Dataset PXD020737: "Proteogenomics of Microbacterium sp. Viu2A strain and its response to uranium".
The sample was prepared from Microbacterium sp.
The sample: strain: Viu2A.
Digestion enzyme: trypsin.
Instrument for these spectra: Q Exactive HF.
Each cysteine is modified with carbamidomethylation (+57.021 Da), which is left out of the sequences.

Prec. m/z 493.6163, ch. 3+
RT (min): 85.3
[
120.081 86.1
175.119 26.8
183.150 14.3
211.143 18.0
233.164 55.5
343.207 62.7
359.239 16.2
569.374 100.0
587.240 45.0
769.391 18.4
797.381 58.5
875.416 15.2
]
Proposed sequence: RDDEAPLIPILAR (high, 90%)
Chemical formula: C65H111N19O20
Calculated monoisotopic mass: 1477.8253 Da
Mass error: +1.2 ppm
Bond coverage: 5 of 12
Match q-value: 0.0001
Residues whose order the peaks leave open: R1-A5, P6-L7, P9-I10, L11-A12
Fragment ions: 175.119 = y(1), 183.150 = int(PL-CO), 211.143 = int(PL), 359.239 = y(3), 569.374 = y(5), 587.240 = b(5), 797.381 = b(7)